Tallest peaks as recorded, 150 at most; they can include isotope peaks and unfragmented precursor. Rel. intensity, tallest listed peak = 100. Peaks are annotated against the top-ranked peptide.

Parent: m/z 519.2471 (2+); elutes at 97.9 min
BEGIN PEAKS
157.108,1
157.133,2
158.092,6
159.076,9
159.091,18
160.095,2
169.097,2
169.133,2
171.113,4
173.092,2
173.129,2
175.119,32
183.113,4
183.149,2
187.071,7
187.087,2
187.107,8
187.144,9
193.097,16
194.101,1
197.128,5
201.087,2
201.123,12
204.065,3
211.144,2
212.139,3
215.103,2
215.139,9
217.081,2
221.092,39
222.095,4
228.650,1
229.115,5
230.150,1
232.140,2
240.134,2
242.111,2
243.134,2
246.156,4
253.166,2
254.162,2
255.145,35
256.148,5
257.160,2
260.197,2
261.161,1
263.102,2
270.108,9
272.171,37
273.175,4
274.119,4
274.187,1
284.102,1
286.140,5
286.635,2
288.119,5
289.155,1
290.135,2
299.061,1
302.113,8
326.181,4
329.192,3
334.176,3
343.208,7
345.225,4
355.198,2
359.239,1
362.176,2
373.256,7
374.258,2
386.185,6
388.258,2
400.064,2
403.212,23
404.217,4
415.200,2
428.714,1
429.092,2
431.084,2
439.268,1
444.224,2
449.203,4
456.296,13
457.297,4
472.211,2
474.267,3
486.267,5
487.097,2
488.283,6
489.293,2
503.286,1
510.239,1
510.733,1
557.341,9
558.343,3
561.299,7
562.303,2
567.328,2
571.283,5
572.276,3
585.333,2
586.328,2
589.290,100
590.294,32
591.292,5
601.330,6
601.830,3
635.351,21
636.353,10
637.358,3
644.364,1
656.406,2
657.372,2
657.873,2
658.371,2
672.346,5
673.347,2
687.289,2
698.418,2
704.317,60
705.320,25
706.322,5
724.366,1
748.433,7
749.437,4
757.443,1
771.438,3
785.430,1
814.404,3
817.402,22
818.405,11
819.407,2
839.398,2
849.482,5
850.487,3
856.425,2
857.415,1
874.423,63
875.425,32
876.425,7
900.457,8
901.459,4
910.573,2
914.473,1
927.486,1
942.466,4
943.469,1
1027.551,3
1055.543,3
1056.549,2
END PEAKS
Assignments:
mz,ion
175.119,y1 +R
272.171,y2 +P
403.212,y3 +M
589.290,y4 +W
704.317,y5 +D
817.402,y6 +L
874.423,y7 +G
221.092,b2 +YG
334.176,b3 +L
449.203,b4 +D
157.108,y1-H2O
158.092,y1-NH3
254.162,y2-H2O
255.145,y2-NH3
386.185,y3-NH3
286.635,y4-NH3 2+
687.289,y5-NH3
428.714,y7-H2O 2+
193.097,a2
510.239,prec-H2O 2+
510.733,prec-NH3 2+
171.113,internal-GL
274.119,internal-DW-CO
286.140,internal-GLD
302.113,internal-DW
415.200,internal-LDW
159.091,imm W
160.095,imm W isotope
194.101,a2 isotope
222.095,b2 isotope
256.148,y2-NH3 isotope
273.175,y2 isotope
404.217,y3 isotope
590.294,y4 isotope
591.292,y4 2nd isotope
705.320,y5 isotope
706.322,y5 2nd isotope
818.405,y6 isotope
819.407,y6 2nd isotope
875.425,y7 isotope
876.425,y7 2nd isotope
Sequence: YGLDWMPR [very strong]
Calculated monoisotopic mass: 1036.4800 Da | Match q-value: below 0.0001 | Organism: Ruegeria pomeroyi | Observed mass: 1036.480 Da | Residues whose order the peaks leave open: none
Likely co-fragmented peptide: GRELDPNWLAEMAEKPGR (4+, m/z 518.01): y2 232.140, y3 329.192, b5 571.283, y5 586.328, y6 657.372

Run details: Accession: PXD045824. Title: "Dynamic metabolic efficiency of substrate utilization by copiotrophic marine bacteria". The study's record names Alteromonas macleodii and Ruegeria pomeroyi DSS-3. Protein digestion was performed with trypsin. Instrument | Orbitrap Fusion.